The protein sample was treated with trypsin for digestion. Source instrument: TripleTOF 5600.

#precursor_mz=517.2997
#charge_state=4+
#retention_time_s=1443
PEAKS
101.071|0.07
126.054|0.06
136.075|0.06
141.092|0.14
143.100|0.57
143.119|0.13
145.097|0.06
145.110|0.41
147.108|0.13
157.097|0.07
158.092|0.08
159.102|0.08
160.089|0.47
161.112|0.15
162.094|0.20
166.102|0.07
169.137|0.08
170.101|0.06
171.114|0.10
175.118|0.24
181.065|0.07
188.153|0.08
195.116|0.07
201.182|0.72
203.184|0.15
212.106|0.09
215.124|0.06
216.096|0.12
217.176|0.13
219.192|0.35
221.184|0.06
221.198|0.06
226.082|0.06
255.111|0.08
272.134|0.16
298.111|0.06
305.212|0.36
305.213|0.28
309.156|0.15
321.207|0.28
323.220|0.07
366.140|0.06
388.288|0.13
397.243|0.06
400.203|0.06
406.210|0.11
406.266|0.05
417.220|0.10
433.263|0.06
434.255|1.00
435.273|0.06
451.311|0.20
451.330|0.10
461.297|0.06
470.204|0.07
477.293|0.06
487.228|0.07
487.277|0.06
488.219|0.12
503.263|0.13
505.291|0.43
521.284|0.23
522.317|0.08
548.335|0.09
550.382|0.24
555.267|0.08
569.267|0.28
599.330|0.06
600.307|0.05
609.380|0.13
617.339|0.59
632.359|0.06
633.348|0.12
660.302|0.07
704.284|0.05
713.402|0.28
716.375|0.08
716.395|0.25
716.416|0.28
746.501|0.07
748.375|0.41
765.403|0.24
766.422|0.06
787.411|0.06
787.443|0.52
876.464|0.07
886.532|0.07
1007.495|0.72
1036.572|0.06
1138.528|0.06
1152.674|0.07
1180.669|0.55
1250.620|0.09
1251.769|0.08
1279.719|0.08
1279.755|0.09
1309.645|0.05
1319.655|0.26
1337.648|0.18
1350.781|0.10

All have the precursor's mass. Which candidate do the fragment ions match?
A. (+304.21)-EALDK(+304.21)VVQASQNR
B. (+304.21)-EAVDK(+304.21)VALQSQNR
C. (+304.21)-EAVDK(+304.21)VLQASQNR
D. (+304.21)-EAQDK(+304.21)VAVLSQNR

Candidate D: (+304.21)-EAQDK(+304.21)VAVLSQNR. Counting the matched b and y ions gives 4 for A, 4 for B, 4 for C and 12 for D.

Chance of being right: 0.99
Ions assigned:
175.118,y1+
417.220,y3+
617.339,y5+
716.395,y6+
787.443,y7+
434.255,b1+
505.291,b2+
633.348,b3+
748.375,b4+
1180.669,b5+
1279.755,b6+
1350.781,b7+
158.092,y1-NH3+
272.134,y2-NH3+
487.228,y4-NH3+
599.330,y5-H2O+
600.307,y5-NH3+
487.277,b2-H2O+
716.416,b8-H2O++
406.266,a1+
477.293,a2+
1152.674,a5+
101.071,imm Q
305.212,intact tag